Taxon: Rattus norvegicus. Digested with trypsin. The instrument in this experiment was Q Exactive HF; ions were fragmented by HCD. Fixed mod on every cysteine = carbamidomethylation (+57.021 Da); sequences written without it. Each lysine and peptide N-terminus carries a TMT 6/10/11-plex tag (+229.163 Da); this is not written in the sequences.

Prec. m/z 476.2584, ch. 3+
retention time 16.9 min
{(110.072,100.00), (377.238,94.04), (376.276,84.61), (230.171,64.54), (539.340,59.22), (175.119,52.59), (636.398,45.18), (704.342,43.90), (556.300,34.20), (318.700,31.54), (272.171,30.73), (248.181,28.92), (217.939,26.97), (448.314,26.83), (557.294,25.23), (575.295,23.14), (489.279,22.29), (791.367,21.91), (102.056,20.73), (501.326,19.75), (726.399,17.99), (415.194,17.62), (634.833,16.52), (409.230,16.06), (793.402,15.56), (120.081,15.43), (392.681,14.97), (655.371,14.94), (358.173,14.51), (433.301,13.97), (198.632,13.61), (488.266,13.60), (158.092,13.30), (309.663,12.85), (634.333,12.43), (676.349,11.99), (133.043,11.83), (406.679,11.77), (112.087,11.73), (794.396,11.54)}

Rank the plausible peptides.
1. NSGSESPYK - firm

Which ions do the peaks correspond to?
Imm-E	102.056
cleaved tag	230.171
y3(2+)	318.700
y1	376.276
b3	488.266
y2	539.340
b4-H2O	557.294
b4	575.295
y3	636.398
a5	676.349
b5	704.342
b6	791.367